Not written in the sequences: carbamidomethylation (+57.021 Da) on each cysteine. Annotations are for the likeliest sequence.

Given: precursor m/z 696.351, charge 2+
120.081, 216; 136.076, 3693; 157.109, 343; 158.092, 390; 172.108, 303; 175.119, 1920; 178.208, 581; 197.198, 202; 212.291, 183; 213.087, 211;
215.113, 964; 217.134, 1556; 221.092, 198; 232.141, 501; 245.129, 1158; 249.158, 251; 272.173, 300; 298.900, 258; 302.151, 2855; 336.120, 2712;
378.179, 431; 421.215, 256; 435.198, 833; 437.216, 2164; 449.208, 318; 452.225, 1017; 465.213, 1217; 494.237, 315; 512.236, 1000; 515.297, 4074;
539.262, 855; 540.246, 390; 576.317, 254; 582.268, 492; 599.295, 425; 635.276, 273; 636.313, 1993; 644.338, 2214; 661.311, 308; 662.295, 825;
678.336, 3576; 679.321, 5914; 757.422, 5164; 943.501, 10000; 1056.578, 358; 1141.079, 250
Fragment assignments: {"imm Y": 136.076, "y1-H2O": 157.109, "y1-NH3": 158.092, "y1": 175.119, "y2-NH3": 215.113, "y2": 232.141, "b3": 336.120, "b4": 449.208, "y5": 515.297, "int YIWI": 576.317, "y6": 644.338, "y7": 757.422, "y8": 943.501, "y9": 1056.578}
First choice: GDYIWIEPVSGR
How sure: 0.99
PTMs: none; Chemical formula: C64H94N16O19; Theoretical neutral mass: 1390.6881 Da; Cleavages seen: 7 of 11; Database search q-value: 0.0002

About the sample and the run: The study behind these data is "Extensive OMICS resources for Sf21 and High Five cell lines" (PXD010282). The study covers Spodoptera frugiperda and Trichoplusia ni. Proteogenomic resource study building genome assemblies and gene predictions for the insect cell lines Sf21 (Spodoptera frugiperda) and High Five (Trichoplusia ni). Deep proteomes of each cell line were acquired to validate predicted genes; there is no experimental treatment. Recorded for this sample: strain: High Five; material: cells; extract: tryptic peptides, high pH reversed-phase prefractionated; method: MaxQuant Andromeda peak list, HCD FTMS. The protease used was trypsin. Peaks come from MaxQuant's processed lists, in which most multiply charged fragments are given as 1+.